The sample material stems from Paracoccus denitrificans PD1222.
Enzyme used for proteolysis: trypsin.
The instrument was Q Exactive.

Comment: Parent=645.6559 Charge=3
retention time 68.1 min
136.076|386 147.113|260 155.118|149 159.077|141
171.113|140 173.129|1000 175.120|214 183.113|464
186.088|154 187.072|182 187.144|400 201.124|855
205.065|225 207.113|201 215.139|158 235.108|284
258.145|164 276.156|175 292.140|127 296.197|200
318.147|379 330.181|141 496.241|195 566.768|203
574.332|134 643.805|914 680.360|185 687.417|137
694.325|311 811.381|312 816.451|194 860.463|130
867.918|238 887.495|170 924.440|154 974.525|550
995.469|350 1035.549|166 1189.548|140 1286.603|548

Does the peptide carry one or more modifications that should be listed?
No, none.

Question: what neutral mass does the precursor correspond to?
Applying (m/z − 1.00728) × 3 yields 1933.946 Da.

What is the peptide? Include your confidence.
VTLSFTPGHAEDALGYEK
Chance of being right: 0.99

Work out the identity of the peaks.
136.076	immonium Y
147.113	y1
159.077	internal DA-CO
171.113	internal LG
173.129	a2
183.113	b2-H2O
187.072	internal DA
187.144	internal TL-CO
201.124	b2
207.113	internal SF-CO
215.139	internal TL
235.108	internal SF
258.145	y2-H2O
276.156	y2
292.140	internal PGH
296.197	b3-H2O
496.241	y4
566.768	y10++
643.805	y12++
680.360	y6
694.325	y13++
811.381	y15++
867.918	y16++
924.440	y8
995.469	y9
1189.548	y11
1286.603	y12
Probably co-isolated: M(+15.99)GLSAELANTLR (2+, m/z 646.34): y1 175.120, b2 205.065, b3 318.147, y5 574.332, y6 687.417, y8 887.495, y9 974.525